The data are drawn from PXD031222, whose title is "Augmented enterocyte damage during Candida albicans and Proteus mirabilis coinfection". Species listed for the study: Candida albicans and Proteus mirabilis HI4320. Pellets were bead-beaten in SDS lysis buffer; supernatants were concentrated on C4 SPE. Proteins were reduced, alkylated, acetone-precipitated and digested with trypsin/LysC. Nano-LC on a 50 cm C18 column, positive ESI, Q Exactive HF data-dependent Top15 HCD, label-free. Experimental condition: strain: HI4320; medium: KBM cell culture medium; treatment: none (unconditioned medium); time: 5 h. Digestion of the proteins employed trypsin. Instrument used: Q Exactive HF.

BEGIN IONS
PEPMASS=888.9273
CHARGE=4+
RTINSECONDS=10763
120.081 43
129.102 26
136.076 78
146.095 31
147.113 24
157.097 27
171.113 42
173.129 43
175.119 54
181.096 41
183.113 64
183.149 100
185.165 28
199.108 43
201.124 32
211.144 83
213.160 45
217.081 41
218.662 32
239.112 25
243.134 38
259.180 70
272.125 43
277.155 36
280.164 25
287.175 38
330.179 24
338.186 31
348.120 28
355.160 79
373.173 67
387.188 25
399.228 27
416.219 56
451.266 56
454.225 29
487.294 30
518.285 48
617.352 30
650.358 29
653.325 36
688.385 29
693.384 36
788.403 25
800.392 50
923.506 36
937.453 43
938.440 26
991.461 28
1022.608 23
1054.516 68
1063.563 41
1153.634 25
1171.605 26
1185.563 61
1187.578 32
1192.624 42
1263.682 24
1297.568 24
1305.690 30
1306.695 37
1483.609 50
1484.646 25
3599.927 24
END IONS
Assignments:
- 175.119: y1
- 338.186: y2
- 451.266: y3
- 653.325: y5
- 800.392: y6
- 937.453: y7
- 1297.568: y10
- 1483.609: y12
- 693.384: b6
- 1054.516: b9
- 1185.563: b10
- 387.188: internal TVGE
- 487.294: internal PIIY
- 120.081: F immonium
- 136.076: Y immonium
Potential peptides:
#1 LLESHLTEMMPIIYTPTVGEAC[+57.0215]EHFSDIYR - 0.90
Modified residues: carbamidomethylation on C22 | Calculated mass: 3551.6775 Da | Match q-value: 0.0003 | Residues whose order the peaks leave open: L1-L6, T7-M9, P11-V18, G19-E20, A21-E23, S26-D27